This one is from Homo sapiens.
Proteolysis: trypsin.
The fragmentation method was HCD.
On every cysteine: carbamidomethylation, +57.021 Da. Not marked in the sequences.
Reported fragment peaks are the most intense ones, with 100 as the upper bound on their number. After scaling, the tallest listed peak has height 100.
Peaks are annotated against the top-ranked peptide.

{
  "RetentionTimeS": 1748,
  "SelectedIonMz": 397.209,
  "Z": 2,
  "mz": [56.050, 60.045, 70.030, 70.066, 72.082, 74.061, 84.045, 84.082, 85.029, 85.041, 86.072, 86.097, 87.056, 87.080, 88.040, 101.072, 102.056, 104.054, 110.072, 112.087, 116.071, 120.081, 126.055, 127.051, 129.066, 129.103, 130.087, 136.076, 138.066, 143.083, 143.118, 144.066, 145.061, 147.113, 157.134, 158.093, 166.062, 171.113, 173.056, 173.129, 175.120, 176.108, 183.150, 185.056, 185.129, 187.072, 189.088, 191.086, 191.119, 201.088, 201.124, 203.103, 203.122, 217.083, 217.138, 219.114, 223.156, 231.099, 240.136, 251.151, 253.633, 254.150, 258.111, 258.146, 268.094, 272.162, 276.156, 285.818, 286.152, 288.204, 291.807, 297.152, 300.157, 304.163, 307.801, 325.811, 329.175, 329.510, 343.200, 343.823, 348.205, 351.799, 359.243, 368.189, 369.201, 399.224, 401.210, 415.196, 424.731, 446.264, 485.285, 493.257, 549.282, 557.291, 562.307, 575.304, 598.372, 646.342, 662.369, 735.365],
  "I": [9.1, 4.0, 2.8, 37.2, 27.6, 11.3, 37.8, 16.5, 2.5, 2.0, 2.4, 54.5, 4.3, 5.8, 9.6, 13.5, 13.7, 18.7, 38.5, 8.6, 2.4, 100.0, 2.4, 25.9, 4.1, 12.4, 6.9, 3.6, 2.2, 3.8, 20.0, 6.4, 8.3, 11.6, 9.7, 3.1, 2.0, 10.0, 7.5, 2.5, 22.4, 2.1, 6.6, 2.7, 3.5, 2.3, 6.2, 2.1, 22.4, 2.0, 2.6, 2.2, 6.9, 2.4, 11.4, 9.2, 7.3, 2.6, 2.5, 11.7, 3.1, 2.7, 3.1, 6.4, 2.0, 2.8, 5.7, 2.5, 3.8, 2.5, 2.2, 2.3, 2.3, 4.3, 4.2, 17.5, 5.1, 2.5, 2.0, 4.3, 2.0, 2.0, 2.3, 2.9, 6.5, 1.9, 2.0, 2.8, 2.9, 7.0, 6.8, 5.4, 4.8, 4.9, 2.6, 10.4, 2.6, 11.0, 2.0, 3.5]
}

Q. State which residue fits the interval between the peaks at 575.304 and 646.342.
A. The observed gap, 71.038, agrees with the residue mass of alanine (A), 71.037.

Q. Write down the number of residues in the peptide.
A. It contains 7 residues.

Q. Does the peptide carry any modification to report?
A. Nope.

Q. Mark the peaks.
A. 147.113 [y1 +K] | 276.156 [y2 +E] | 446.264 [y4 +GL] | 575.304 [y5 +E] | 646.342 [y6 +A] | 219.114 [b2 +FA] | 129.103 [y1-H2O] | 130.087 [y1-NH3] | 258.146 [y2-H2O] | 557.291 [y5-H2O] | 191.119 [a2] | 258.111 [internal AEG] | 300.157 [internal EGL] | 84.045 [imm E-H2O] | 84.082 [imm K-NH3] | 86.097 [imm L/I] | 102.056 [imm E] | 120.081 [imm F]

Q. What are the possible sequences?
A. FAEGLEK
Probability: 98%

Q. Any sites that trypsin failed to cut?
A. Missed sites: 0.

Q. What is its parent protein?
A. Rho GTPase-activating protein 45 (ARHGAP45, Q92619), residues 126 to 132.